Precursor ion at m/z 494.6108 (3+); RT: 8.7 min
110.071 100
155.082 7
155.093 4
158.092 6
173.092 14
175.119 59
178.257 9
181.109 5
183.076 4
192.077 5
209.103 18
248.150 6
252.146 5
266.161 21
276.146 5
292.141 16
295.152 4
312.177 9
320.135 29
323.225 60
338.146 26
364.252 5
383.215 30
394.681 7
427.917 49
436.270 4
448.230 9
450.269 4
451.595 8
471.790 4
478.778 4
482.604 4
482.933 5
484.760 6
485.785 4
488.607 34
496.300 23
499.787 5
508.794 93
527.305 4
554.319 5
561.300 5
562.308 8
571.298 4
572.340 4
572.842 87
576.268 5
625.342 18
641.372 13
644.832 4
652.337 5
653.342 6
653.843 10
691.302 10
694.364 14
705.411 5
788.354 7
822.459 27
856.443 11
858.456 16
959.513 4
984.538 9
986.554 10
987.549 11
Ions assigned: y1+ +R 175.119; y2+ +H 312.177; y3+ +A 383.215; y4+ +I 496.300; y5+ +E 625.342; y7++ +K[+304.2071]S 572.842; y8++ +H 641.372; y8+++ 427.917; y9+++ +A 451.595; b3+ +EAH 338.146; y1-NH3+ 158.092; y2-NH3+ 295.152; y6-H2O+ 694.364; b2-H2O+ 183.076; b3-H2O+ 320.135; b6-H2O++ 484.760; a2+ 173.092; parent-H2O+++ 488.607; int. AH-CO 181.109; int. AH 209.103; imm H 110.071
Peptide matches: {"EAHK[+304.2071]SEIAHR": "near certain"}
Modified residues: a TMTpro tag on K4; Molecular formula: C57[13C]7H105N19[15N]2O19; Calculated mass: 1480.8071 Da; Mass error: +2.3 ppm; Matched intensity: 55%; Backbone bonds with an ion: 8 of 9; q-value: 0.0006; Protein match: Albumin (Alb, P07724); Residues the ladder does not order: K4-S5

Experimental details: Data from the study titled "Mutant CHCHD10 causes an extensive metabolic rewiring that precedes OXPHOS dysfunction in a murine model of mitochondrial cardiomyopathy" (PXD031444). The sample was taken from Mus musculus. Experimental condition: material: heart. Digestion: trypsin. For these measurements the instrument was Orbitrap Fusion Lumos and fragmentation was done by HCD.